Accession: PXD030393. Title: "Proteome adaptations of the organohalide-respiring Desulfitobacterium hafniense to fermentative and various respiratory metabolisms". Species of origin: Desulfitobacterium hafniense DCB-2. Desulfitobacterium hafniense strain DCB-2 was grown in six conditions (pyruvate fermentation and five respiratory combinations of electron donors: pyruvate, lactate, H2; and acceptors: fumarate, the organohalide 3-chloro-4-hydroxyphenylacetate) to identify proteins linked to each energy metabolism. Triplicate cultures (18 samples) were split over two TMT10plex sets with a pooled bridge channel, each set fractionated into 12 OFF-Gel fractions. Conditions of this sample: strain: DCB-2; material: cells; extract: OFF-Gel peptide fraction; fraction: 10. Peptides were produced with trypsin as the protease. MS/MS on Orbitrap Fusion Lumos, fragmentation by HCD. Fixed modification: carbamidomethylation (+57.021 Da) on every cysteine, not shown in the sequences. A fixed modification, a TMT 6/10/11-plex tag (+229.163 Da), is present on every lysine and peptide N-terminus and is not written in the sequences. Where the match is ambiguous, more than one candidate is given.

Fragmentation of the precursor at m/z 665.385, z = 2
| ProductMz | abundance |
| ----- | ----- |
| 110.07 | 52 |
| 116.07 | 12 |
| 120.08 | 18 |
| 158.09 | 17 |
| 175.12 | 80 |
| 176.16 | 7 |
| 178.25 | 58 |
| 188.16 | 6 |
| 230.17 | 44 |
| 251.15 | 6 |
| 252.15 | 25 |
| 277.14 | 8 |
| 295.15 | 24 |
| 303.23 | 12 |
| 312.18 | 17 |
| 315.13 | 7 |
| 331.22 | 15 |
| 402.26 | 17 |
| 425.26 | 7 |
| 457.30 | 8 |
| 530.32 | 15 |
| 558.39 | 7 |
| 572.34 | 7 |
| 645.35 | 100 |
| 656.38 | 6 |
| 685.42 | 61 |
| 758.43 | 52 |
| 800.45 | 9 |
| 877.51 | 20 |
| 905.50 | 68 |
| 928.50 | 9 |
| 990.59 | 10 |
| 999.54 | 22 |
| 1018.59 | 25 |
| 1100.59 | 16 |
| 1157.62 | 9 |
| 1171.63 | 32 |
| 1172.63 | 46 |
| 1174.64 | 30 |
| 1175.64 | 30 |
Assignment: TAQDLFIHR [firm]
Modifications: only the fixed ones; Chemical formula: C57[13C]4H97N16[15N]O16; Calculated mass: 1328.7404 Da; Matched intensity: 71%; Bond coverage: 8 of 8; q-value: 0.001; Protein: Transcriptional regulator, CdaR (Dhaf_2339, B8FTD6); Protein positions: 357-365; Observed mass: 1328.755 Da; Residues the ladder does not order: none
What each peak is:
mz,ion
110.07,imm. H
120.08,imm. F
158.09,y1-NH3
175.12,y1
230.17,cleaved tag
251.15,IH internal
295.15,y2-NH3
303.23,a1
312.18,y2
315.13,AQD internal
331.22,b1
402.26,b2
425.26,y3
530.32,b3
572.34,y4
645.35,b4
656.38,parent-H2O++
685.42,y5
758.43,b5
800.45,y6
877.51,a6
905.50,b6
928.50,y7
990.59,a7
999.54,y8
1018.59,b7